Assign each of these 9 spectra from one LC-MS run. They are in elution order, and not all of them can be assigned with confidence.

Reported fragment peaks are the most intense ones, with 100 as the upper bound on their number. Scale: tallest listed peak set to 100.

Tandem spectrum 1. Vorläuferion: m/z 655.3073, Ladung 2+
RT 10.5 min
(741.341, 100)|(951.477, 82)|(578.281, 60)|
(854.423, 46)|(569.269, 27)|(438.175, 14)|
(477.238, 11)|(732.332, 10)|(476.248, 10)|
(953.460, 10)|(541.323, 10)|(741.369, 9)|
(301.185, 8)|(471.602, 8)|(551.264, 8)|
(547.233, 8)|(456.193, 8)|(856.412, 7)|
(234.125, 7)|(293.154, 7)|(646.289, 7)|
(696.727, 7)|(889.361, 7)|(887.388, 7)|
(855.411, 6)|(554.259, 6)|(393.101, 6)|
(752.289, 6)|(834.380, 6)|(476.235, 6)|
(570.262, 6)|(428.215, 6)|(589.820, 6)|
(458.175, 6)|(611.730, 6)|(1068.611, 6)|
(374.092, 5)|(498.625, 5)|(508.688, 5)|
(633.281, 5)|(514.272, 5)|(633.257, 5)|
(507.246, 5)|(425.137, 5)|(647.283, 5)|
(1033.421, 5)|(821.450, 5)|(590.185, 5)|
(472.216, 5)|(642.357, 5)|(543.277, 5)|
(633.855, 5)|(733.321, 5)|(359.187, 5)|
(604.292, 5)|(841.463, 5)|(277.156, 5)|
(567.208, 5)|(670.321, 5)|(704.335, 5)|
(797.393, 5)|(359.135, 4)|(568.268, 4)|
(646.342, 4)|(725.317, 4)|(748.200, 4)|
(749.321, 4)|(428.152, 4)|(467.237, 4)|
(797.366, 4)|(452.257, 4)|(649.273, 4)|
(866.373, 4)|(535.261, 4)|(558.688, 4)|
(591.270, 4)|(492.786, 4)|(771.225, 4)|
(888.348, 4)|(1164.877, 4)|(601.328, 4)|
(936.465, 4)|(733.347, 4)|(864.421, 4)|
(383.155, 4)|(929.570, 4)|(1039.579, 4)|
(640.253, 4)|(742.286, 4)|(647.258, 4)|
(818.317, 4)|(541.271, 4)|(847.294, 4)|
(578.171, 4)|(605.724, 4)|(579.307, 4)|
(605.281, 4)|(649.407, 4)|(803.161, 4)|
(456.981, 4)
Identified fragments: b3 (359.14); b4-18 (438.18); b4 (456.19); y8-18(2+) (467.24); y8(2+) (476.25); y4 (477.24); b5-18 (551.26); b10(2+) (568.27); b5 (569.27); y5 (578.28); a6 (704.34); b6 (732.33); y6 (741.34); y7 (854.42); y8 (951.48)
Ranking:
#1 C[Pyro-carbamidomethyl]SKPLYTNTSR (confidence 70%)

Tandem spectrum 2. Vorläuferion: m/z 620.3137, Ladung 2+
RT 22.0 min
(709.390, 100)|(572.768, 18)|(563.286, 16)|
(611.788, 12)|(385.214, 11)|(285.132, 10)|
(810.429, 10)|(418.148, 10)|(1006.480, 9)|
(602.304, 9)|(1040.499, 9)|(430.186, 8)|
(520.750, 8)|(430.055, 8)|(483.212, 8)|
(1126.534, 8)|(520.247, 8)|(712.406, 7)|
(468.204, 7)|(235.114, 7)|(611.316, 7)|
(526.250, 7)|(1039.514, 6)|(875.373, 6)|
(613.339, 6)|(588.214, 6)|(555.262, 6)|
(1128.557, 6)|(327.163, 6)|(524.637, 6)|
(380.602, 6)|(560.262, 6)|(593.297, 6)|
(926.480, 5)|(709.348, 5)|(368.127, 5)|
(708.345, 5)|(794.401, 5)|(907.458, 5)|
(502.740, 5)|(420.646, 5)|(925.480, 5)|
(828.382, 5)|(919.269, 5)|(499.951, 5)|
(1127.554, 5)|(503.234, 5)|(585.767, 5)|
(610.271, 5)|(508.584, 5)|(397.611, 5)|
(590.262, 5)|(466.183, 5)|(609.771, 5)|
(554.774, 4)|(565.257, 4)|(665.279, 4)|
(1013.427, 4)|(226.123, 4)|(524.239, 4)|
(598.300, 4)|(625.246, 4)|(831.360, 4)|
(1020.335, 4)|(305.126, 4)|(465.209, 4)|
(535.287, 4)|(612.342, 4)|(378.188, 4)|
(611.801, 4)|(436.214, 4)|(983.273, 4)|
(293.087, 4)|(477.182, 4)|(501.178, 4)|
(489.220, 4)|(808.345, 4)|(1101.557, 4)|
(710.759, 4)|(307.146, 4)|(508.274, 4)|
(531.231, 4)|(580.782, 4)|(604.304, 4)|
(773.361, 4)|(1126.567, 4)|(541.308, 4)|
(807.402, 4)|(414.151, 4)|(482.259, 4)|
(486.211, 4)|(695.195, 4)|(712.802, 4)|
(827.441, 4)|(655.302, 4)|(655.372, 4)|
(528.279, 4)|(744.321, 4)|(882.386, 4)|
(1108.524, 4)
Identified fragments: TPAG internal (327.16); y3 (385.21); SDNT internal (418.15); b4 (430.19); y10(2+) (520.25); y10(2+) iso1 (520.75); b5 (531.23); y5 (541.31); y11-18(2+) (554.77); y11-17(2+) (555.26); PAGVTH internal (563.29); b6-18 (610.27); prec-18(2+) (611.32); prec-17(2+) (611.80); y6 (612.34); y7 (709.39); y8 (810.43); y9-17 (907.46); y10 (1039.51); y11-18 (1108.52); y11 (1126.53)
Ranking:
#1 LSDNTPAGVTHK (confidence 99%)

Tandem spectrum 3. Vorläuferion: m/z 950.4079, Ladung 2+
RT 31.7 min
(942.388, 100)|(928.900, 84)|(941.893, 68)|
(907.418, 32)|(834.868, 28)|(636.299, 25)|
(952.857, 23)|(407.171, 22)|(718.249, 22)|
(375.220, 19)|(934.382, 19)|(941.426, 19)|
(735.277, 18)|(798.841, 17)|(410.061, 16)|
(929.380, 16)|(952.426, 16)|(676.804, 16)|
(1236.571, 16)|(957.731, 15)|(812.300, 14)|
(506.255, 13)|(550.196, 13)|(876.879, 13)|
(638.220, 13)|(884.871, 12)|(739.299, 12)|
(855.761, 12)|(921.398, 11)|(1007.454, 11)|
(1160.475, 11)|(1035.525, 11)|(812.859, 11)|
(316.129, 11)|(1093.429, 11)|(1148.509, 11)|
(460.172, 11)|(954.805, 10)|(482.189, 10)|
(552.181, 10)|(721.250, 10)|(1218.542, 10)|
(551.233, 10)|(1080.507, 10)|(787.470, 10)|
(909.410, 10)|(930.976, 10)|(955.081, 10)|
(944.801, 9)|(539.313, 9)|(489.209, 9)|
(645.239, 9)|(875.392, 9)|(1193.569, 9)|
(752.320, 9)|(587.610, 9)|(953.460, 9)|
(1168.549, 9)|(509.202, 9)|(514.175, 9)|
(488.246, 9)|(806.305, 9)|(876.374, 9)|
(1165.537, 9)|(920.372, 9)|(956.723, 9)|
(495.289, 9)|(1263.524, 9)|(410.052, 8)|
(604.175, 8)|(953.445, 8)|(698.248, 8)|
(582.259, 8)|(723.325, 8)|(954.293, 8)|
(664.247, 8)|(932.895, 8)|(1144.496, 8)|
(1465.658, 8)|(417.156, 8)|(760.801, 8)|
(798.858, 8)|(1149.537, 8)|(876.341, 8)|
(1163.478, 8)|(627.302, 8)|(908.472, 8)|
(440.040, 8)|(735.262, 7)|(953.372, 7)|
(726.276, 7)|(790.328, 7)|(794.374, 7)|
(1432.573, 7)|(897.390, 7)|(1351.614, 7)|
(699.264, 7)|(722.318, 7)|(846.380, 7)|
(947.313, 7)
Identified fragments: y3 (375.22); b4-18 (417.16); y4-18 (488.25); y4 (506.26); b5 (550.20); b6 (664.25); b7-17 (718.25); b7 (735.28); y14-17(2+) (790.33); y14(2+) (798.86); y16-17(2+) (876.37); y16-17(2+) iso1 (876.88); y8 (907.42); prec-18(2+) (941.43); prec-17(2+) (941.89); prec-17(2+) iso1 (942.39); y10-17 (1148.51); b11-18 (1160.48); y10 (1165.54); y11 (1236.57); y13 (1465.66)
Ranking:
#1 MTAMDNASK[Carbamyl]NASEMIDK (confidence 85%)

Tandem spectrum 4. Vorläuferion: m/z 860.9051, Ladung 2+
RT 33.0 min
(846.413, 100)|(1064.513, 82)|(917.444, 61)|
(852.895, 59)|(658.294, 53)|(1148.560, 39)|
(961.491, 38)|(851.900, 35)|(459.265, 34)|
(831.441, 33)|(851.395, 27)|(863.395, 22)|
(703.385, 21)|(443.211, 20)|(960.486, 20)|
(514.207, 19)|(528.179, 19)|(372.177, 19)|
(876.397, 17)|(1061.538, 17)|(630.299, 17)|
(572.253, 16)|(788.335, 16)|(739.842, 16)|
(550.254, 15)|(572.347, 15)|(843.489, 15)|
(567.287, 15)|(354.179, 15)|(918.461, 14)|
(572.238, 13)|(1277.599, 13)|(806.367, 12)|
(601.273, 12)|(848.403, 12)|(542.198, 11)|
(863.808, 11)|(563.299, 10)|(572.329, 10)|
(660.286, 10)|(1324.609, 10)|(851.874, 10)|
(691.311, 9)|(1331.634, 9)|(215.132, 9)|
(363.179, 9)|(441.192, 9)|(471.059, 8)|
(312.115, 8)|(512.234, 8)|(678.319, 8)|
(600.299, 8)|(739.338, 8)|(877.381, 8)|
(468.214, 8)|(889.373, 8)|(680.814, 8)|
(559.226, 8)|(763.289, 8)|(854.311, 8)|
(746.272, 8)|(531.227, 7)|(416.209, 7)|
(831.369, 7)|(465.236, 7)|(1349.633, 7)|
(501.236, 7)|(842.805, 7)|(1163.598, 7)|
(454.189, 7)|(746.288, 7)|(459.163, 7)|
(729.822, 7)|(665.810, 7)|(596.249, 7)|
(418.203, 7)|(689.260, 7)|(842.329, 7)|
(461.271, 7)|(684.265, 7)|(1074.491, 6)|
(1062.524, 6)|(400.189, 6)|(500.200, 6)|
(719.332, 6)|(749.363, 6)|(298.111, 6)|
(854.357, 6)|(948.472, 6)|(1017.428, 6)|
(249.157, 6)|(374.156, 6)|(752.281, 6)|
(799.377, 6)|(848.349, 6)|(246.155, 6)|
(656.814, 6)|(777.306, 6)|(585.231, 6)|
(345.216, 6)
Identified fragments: y2 (246.16); b3 (372.18); b4 (443.21); y4 (459.27); b5 (572.25); y5 (572.35); y11-18(2+) (630.30); y6 (703.39); y13(2+) (739.34); y13(2+) iso1 (739.84); y7 (831.44); prec-18(2+) (851.40); prec-17(2+) (851.90); b8 (889.37); y8 (960.49); y8 iso1 (961.49); b9 (1017.43); y9 (1061.54); y10 (1148.56); y11 (1277.60)
Ranking:
#1 LEEAESTEQMINVAR as its M+1 isotope (confidence 99%)

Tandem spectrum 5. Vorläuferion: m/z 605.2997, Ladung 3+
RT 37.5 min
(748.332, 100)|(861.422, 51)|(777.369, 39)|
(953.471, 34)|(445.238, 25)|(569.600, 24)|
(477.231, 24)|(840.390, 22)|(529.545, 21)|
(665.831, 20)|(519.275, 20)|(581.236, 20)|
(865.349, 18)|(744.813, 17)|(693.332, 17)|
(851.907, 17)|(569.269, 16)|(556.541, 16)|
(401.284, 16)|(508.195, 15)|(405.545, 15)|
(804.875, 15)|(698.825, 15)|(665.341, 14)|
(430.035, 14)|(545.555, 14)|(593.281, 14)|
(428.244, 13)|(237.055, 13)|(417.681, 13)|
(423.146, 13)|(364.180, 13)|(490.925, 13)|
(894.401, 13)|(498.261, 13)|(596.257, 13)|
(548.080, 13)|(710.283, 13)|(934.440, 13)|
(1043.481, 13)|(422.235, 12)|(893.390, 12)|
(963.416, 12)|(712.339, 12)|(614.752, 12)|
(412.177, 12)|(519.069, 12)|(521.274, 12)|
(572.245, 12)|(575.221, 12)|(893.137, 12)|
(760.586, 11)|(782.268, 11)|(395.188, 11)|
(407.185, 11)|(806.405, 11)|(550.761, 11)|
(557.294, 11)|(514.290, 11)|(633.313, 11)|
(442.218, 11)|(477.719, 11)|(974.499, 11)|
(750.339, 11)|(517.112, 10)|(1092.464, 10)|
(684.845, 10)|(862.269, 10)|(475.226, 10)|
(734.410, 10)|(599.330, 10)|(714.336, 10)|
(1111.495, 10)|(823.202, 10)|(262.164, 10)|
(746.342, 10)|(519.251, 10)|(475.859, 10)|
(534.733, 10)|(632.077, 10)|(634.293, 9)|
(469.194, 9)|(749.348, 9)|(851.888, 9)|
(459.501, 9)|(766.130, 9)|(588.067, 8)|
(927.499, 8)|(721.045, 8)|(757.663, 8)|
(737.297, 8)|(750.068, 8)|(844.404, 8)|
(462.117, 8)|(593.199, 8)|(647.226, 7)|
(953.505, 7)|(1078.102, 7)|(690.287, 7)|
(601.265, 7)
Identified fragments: y4 (519.28); y5 (634.29); y11(2+) (684.85); b6 (712.34); y6 (748.33); y13(2+) (777.37); b7 (840.39); y7-17 (844.40); y7 (861.42); b8 (953.47); y8 (974.50)
Ranking:
#1 LFGQHEQLLNN[Deamidated]LC[Carbamidomethyl]AR (confidence 85%)
#2 LFGQHEQLLN[Deamidated]NLC[Carbamidomethyl]AR (confidence 15%)

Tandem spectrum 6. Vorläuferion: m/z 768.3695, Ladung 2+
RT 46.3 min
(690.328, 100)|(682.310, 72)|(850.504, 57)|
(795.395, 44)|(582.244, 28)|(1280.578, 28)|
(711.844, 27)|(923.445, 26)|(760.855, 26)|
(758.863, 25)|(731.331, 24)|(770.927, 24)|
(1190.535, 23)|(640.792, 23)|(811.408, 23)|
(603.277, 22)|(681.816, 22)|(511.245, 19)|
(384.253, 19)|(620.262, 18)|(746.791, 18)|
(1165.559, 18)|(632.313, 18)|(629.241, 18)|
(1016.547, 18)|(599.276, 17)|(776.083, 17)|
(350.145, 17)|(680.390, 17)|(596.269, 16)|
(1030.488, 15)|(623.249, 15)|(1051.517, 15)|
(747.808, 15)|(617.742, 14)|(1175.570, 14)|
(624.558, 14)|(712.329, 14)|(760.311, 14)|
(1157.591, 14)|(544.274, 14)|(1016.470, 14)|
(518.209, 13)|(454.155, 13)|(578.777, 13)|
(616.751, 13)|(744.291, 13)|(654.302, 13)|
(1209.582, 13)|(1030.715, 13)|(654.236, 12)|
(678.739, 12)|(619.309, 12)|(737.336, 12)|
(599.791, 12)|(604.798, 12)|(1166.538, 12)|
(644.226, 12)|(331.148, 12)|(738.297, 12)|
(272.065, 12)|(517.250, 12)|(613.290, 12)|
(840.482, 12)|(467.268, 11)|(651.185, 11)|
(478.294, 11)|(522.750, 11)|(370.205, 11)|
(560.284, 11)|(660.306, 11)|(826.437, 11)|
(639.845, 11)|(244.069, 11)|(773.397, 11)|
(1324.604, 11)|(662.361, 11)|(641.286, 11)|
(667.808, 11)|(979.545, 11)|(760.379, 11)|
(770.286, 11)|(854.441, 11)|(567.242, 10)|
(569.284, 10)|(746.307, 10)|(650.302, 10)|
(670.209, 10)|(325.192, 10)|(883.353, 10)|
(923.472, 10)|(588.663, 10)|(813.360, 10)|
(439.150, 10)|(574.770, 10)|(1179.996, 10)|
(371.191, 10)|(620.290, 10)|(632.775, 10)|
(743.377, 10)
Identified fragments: QQI internal (370.21); b4 (371.19); y8-18(2+) (517.25); y9-17(2+) (574.77); b6-17 (596.27); b6 (613.29); y10(2+) (640.79); y11-17(2+) (681.82); y5 (682.31); y11(2+) (690.33); y6 (795.40); a8 (826.44); b8 (854.44); y7 (923.47); y8 (1051.52); y9 (1165.56); y10 (1280.58)
Ranking:
#1 GVVN[Deamidated]NQQIDWSFK (confidence 55%)
#2 GVVNN[Deamidated]QQIDWSFK (confidence 40%)

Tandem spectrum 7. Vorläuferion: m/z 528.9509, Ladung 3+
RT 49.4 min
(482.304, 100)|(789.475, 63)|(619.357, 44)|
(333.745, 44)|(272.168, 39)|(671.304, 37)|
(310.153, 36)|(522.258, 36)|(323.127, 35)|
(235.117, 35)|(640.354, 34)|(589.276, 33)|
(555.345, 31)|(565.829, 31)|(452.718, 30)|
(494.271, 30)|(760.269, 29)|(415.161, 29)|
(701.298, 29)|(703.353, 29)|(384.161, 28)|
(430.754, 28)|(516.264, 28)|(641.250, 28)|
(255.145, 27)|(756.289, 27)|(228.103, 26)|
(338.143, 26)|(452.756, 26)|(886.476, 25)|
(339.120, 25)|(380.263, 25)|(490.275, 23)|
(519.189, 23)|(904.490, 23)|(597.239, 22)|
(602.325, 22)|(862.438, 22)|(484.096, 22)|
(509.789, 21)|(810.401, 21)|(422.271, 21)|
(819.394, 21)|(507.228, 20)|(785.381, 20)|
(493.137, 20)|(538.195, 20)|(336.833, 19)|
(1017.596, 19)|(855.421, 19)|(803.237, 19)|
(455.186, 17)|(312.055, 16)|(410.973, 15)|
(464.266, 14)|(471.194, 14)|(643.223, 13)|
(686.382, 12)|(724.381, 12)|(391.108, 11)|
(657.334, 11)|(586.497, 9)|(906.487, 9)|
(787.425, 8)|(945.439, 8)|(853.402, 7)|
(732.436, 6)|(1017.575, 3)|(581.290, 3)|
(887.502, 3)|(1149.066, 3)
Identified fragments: y2-17 (255.15); y2 (272.17); y8(2+) (452.76); b5 (455.19); y4 (482.30); y10(2+) (565.83); y5-17 (602.33); y5 (619.36); b13(2+) (657.33); y6 (732.44); y7 (789.48); b9 (853.40); y8-18 (886.48); y8 (904.49); y9 (1017.58)
Ranking:
#1 DS[Dehydrated]AQALLDGLHPLPR (confidence 45%)
#2 D[Dehydrated]SAQALLDGLHPLPR (confidence 40%)

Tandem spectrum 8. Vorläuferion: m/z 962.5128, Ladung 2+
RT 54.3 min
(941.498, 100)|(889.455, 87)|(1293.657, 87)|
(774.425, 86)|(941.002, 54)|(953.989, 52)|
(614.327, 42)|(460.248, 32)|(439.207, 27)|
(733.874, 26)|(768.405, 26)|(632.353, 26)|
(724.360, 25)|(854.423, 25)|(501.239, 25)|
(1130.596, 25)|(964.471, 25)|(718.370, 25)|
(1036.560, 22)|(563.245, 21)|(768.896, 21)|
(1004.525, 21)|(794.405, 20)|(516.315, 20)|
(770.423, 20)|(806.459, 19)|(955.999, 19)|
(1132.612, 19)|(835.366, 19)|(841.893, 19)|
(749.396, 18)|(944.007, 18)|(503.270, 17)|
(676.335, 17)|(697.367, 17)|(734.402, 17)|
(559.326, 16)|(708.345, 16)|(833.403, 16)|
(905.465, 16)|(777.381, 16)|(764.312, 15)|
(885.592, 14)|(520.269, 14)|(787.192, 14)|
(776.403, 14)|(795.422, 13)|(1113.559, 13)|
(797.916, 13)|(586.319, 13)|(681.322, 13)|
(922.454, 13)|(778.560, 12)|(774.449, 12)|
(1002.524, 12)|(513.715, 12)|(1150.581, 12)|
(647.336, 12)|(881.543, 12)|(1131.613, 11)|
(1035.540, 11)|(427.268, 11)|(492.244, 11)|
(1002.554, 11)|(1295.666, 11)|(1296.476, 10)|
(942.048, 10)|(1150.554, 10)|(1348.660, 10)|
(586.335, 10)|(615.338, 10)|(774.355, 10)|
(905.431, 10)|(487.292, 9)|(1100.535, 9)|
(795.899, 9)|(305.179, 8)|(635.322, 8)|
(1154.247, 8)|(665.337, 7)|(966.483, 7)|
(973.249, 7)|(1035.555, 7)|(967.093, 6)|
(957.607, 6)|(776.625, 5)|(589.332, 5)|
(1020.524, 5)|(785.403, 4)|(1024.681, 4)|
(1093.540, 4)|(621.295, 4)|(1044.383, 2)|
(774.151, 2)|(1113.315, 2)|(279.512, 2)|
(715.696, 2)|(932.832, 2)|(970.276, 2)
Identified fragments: none
Ranking: unidentified

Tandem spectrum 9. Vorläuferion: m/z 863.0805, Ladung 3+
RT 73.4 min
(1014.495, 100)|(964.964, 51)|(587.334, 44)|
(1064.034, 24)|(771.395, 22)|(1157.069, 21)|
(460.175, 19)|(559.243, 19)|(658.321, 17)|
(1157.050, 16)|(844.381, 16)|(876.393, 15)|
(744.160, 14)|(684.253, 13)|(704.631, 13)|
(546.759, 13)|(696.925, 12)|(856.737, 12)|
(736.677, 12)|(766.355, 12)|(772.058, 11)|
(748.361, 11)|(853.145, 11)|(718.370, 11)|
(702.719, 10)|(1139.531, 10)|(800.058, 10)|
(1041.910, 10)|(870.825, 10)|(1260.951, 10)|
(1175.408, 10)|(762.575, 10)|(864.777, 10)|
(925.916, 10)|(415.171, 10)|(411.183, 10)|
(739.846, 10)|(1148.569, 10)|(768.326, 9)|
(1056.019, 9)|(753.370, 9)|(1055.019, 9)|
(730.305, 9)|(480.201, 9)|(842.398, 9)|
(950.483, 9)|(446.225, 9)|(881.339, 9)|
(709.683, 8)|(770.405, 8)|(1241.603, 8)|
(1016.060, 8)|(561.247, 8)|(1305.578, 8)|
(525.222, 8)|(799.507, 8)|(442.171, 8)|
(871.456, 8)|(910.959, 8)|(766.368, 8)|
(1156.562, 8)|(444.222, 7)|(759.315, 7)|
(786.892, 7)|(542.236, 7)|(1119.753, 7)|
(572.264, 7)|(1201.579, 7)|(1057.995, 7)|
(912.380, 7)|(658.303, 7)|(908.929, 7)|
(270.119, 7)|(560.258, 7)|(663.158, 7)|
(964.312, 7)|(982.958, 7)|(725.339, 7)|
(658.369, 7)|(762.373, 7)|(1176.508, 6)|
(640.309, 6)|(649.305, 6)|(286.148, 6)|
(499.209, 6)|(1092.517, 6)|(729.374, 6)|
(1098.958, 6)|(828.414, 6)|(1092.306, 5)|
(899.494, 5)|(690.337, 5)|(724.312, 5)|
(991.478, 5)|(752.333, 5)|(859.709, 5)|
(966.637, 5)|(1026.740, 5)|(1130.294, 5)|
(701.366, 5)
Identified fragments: b4-18 (442.17); y7-17(2+) (444.22); b4 (460.18); NC[Carbamidomethyl]HL internal (525.22); y9(2+) (546.76); b5 (559.24); y5 (587.33); b6-18 (640.31); b6 (658.32); y6 (718.37); b7-18 (753.37); b7 (771.40); y14(2+) (844.38); prec-18(3+) (856.74); b16-18(2+) (925.92); y16(2+) (964.96); y8 (991.48); y17(2+) (1014.50); y18-18(2+) (1055.02); y18(2+) (1064.03); y9 (1092.52); y19-17(2+) (1148.57); y19(2+) (1157.07)
Ranking:
#1 DGTWVVLQNC[Carbamidomethyl]HLATSWMPTLEK as its M+1 isotope (confidence 90%)

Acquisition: Sample conditions: organism: Macaca fascicularis; material: sperm. Proteins were subjected to digestion with trypsin. Instrument for these spectra: timsTOF Pro.